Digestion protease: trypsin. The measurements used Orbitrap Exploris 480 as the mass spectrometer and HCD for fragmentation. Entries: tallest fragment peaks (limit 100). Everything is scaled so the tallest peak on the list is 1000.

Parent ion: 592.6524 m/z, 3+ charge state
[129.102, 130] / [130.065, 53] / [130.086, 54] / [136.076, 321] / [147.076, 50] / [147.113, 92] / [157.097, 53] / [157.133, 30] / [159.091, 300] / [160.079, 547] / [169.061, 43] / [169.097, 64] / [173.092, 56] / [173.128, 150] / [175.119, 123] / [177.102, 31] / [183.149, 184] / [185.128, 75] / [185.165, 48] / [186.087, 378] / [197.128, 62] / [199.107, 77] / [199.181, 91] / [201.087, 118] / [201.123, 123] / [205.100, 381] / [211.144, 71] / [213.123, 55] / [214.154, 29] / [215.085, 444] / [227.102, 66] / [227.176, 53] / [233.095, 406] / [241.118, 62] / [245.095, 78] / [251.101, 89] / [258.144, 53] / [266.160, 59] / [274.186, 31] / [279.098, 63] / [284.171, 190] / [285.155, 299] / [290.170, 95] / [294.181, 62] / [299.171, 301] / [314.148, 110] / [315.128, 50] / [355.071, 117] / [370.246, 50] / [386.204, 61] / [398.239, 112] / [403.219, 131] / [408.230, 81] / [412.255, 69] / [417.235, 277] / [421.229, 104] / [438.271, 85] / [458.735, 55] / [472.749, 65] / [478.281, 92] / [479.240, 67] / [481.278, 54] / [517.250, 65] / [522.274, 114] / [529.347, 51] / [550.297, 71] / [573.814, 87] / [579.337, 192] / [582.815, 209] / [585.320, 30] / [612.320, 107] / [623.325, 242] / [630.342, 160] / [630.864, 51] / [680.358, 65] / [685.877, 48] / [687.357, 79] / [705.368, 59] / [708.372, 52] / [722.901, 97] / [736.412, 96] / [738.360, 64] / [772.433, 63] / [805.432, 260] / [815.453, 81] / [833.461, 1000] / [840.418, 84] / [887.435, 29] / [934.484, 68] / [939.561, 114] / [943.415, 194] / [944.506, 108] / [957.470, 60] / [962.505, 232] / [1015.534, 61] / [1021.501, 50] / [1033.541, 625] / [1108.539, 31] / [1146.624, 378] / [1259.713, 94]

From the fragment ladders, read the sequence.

The 3+ precursor at m/z 592.6524 corresponds to a neutral mass of 1774.935 Da.

Take water plus a proton (19.018) as the start and read the y series from the C-terminus:
y1 147.113: +128.095 = K
y2 284.171: +137.058 = H
y3 421.229: +137.058 = H
y4 522.274: +101.045 = T
y5 623.325: +101.051 = T
y6 736.412: +113.087 = L/I
y7 833.461: +97.049 = P
y8 962.505: +129.044 = E
y9 1033.541: +71.036 = A
y10 1146.624: +113.083 = L/I
y11 1259.713: +113.089 = L/I
End of the y ladder to MH+: 516.23 = an unread stretch

Together the steps give (516.23 Da)LLAEPLTTHHK, with each open stretch written as its mass. Any L could be I.

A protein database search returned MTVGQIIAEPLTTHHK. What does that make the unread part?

- MTVGQ: calculated 516.237, observed 516.23
Its calculated mass is 1774.940 Da, and the precursor gives 1774.935.

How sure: 99%
Fragment assignments: 833.461 -> y7 | 1033.541 -> y9 | 215.085 -> b2-H2O | 233.095 -> b2 | 205.100 -> a2 | 186.087 -> int GQ | 1146.624 -> y10 | 299.171 -> int GQI | 285.155 -> int VGQ | 417.235 -> y7++ | 623.325 -> y5 | 962.505 -> y8 | 284.171 -> y2 | 183.149 -> int PL-CO | 173.128 -> int TV-CO | 403.219 -> y3-H2O | 129.102 -> y1-H2O | 201.123 -> int TV | 201.087 -> int AE | 522.274 -> y4 | 398.239 -> int VGQI | 612.320 -> b6-H2O | 421.229 -> y3 | 722.901 -> y13++ | 736.412 -> y6 | 1259.713 -> y11 | 147.113 -> y1 | 199.181 -> int II-CO | 573.814 -> y10++ | 815.453 -> y7-H2O | 408.230 -> y7-H2O++ | 687.357 -> int PLTTHH | 199.107 -> int EP-CO | 185.128 -> int IA | 211.144 -> int PL | 550.297 -> int PLTTH | 412.255 -> int GQII | 227.102 -> int EP | 472.749 -> y8-H2O++ | 772.433 -> y14++ | 1015.534 -> y9-H2O | 386.204 -> int TVGQ | 266.160 -> y2-H2O | 173.092 -> int AE-CO | 130.086 -> y1-NH3 | 258.144 -> int TVG | 227.176 -> int II | 157.097 -> int VG | 685.877 -> y12-NH3++ | 157.133 -> int IA-CO